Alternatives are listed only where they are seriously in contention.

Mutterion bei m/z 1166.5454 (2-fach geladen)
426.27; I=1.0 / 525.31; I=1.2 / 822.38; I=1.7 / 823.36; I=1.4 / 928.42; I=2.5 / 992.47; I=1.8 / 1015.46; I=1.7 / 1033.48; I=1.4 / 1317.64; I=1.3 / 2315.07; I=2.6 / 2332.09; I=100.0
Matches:
* APVSVAC[Carbamidomethyl]GGESPLDGIC[Carbamidomethyl]LSEADK [0.60]
Measured neutral mass: 2331.076 Da
Peaks accounted for: p at 2332.09, b10 at 928.42, y9 at 992.47, b11 at 1015.46, y7 at 822.38, y12 at 1317.64, b6 at 525.31

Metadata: Material from Mus musculus was analysed. Digestion: trypsin. Analysis was carried out on timsTOF Pro. Fragment m/z values are singly charged equivalents where a charge could be assigned, and as recorded otherwise.